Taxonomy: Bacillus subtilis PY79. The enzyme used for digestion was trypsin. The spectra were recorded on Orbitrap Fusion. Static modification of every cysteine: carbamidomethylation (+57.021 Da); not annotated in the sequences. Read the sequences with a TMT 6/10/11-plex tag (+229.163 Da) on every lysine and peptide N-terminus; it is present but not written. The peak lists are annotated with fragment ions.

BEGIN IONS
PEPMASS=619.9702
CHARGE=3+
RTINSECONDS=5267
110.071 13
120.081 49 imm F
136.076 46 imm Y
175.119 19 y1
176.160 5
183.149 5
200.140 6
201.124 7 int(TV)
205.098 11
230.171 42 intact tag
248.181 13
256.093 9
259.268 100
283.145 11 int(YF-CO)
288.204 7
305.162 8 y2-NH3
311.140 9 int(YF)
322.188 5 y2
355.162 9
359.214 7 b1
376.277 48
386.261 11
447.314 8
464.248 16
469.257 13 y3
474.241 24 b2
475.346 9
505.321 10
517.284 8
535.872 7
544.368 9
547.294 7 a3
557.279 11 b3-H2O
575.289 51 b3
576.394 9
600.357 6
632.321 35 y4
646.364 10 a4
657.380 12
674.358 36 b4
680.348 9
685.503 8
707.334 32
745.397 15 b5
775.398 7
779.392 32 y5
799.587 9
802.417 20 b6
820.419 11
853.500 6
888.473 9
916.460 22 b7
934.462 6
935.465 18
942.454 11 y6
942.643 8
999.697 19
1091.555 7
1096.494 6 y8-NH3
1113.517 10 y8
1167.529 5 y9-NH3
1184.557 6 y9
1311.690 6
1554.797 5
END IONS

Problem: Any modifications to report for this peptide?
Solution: No.

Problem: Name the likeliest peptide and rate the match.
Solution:
1. EDTVAGNYFYFFR	99%

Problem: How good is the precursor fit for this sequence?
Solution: Error in ppm: -2.6 (calculated m/z 619.9718).